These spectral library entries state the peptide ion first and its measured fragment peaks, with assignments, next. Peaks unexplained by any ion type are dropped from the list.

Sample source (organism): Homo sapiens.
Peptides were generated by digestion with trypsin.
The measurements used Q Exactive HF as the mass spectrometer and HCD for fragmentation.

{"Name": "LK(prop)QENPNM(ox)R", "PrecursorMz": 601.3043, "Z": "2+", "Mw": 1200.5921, "mz": [86.097,101.072,104.054,175.120,240.098,258.110,267.130,281.187,298.213,313.188,372.153,426.269,442.232,443.699,469.253,533.251,536.253,544.767,583.298,592.797,647.292,712.338,776.335,840.398,886.388,887.380,904.395], "abundance": [730,89,47,397,44,92,47,163,797,229,51,175,76,90,297,488,47,143,180,63,287,315,322,999,75,141,810], "ion": ["L/I immonium","Q immonium","M immonium","y1","internal QE-H2O","internal QE","y4²⁺","b2-NH3","b2","internal K(prop)Q","internal QEN","b3","internal K(prop)QE","y7-H2O²⁺","y4-CH4SO","y4","y8-NH3²⁺","y8²⁺","y5-CH4SO","precursor-NH3²⁺","y5","y6-CH4SO","y6","y7-CH4SO","y7-H2O","y7-NH3","y7"]}
Probability: 90%

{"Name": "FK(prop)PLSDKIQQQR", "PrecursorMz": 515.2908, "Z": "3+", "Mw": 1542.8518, "mz": [120.081,175.119,183.150,211.145,298.178,315.173,331.164,332.198,400.740,404.897,413.203,431.237,458.253,501.771,541.300,558.310,559.294,597.835,598.329,606.840,672.379,698.902,744.404,800.477,915.507,1002.530,1115.616], "abundance": [574,173,253,108,42,97,43,212,36,38,104,58,56,300,54,147,193,96,95,999,161,41,66,124,98,344,63], "ion": ["F immonium","y1","internal PL-CO","internal PL","internal PLS","b2-NH3","internal SDK","b2","y6²⁺","y10³⁺","internal PLSD","y3","y7²⁺","y8²⁺","internal PLSDK","y9²⁺","y4","y10-H2O²⁺","y10-NH3²⁺","y10²⁺","y5","y11²⁺","b6","y6","y7","y8","y9"]}
Probability: 90%

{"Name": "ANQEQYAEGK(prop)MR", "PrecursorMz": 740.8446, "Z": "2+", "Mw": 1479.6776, "mz": [136.076,158.092,169.061,175.120,186.088,230.115,240.098,243.110,258.108,289.133,297.120,306.160,314.146,368.157,372.153,386.168,426.162,443.188,490.285,547.303,571.251,639.300,658.342,676.347,747.384,910.448,1021.484,1038.507,1149.548,1167.551,1295.615], "abundance": [37,48,104,267,202,56,94,105,204,36,164,141,227,47,51,106,108,141,50,615,50,209,57,508,931,999,182,644,69,583,72], "ion": ["Y immonium","a2","b2-NH3","y1","b2","internal QE-CO","internal QE-H2O","internal NQ","internal QE","y2-NH3","b3-NH3","y2","b3","internal QEQ-H2O","internal NQE","internal QEQ","b4-NH3","b4","y3","y4","b5","y10-H2O²⁺","y5-H2O","y5","y6","y7","y8-NH3","y8","y9-H2O","y9","y10"]}
Probability: 90%

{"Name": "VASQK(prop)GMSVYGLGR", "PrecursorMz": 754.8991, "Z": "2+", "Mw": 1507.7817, "mz": [143.118,159.077,171.113,175.120,216.099,232.141,240.136,242.151,258.144,269.125,287.135,313.188,345.224,368.193,373.190,382.208,385.222,386.205,400.221,402.247,457.243,471.257,552.320,562.301,565.311,570.332,617.328,627.343,660.840,664.381,745.901,746.394,751.412,882.453,921.461,939.475,1123.597,1251.653,1338.685], "abundance": [101,17,175,74,110,183,28,27,33,21,17,39,31,37,27,34,22,30,113,192,26,62,20,35,261,37,91,20,22,112,23,23,334,173,23,999,414,46,100], "ion": ["a2","internal AS","b2","y1","internal SQ","y2","b3-H2O","internal K(prop)G","b3","internal ASQ-H2O","internal ASQ","internal QK(prop)","y3","b4-H2O","internal K(prop)GM","internal SQK(prop)-H2O","y4-NH3","b4","internal SQK(prop)","y4","internal SQK(prop)G","internal ASQK(prop)","b5-H2O","y10²⁺","y5","b5","y11-H2O²⁺","b6","y12-H2O²⁺","y6","precursor-H2O²⁺","precursor-NH3²⁺","y7","y8","y9-H2O","y9","y10","y11","y12"]}
Probability: 90%